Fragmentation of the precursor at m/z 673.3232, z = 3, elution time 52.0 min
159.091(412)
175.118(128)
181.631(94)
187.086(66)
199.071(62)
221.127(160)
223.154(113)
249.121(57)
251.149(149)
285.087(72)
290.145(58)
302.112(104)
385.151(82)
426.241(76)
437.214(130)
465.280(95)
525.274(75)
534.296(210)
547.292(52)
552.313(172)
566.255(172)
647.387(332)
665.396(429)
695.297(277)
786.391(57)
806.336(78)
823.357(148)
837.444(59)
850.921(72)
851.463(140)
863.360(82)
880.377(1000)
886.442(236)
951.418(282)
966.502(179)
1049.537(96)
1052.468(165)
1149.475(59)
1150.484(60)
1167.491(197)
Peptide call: HITLSLWDTAGQEEFDR, almost certain, 99%
Formula: C89H132N24O30
Theoretical neutral mass: 2016.9541 Da
Explained intensity: 80%
Bond coverage: 14 of 16
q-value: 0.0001
Protein match: GTP-binding protein RHO3 (RHO3, Q00245)
Position in protein: 63-79
Organism: Saccharomyces cerevisiae
Observed mass: 2016.948 Da
Residues the ladder does not order: H1-I2, T3-L4
Marked peaks:
immonium W: 159.091
y1: 175.118
a2: 223.154
b2: 251.149
y2: 290.145
int(WD): 302.112
b7++: 426.241
y3: 437.214
b4: 465.280
b9-H2O++: 525.274
b5-H2O: 534.296
b5: 552.313
y4: 566.255
b6-H2O: 647.387
b6: 665.396
y5: 695.297
y6-NH3: 806.336
y6: 823.357
y7: 880.377
y8: 951.418
b8: 966.502
b9-H2O: 1049.537
y9: 1052.468
y10-H2O: 1149.475
y10-H2O isotope: 1150.484
y10: 1167.491

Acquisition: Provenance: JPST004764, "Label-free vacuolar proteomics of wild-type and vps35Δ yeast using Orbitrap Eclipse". Species: Saccharomyces cerevisiae. The study asks which proteins, especially retromer cargoes, accumulate in the vacuole when the retromer subunit Vps35 is missing. Vacuoles were isolated from wild-type and vps35 deletion budding yeast grown to stationary phase and compared by label-free proteomics. Conditions of this sample: strain: BY4741; material: isolated vacuoles; genotype: vps35 deletion; time: stationary phase. Proteolysis was carried out with trypsin. Fragmentation was carried out by HCD, with Orbitrap Eclipse as the instrument.